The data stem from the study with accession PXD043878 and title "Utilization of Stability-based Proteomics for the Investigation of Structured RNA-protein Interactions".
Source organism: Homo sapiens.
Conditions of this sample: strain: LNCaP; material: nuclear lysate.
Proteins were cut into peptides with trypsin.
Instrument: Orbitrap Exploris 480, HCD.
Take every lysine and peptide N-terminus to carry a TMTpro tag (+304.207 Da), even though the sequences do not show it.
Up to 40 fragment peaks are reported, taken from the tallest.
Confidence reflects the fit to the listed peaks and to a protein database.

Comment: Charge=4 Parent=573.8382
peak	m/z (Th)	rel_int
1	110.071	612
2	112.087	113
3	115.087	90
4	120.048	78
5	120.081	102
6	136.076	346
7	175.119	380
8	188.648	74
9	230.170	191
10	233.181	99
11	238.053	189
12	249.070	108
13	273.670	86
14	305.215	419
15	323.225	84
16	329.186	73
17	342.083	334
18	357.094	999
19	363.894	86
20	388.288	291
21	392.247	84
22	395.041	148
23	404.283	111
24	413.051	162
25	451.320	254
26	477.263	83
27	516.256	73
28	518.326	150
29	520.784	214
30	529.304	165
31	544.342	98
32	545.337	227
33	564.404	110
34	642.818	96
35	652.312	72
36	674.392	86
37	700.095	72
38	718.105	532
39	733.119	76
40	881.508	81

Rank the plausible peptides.
SHQKPPQGMEIK [confident]

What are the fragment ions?
110.071 imm H, 305.215 tag ion, 329.186 b3++, 363.894 b4+++, 392.247 b1, 451.320 y1, 529.304 b2, 545.337 b4++, 564.404 y2, 881.508 y5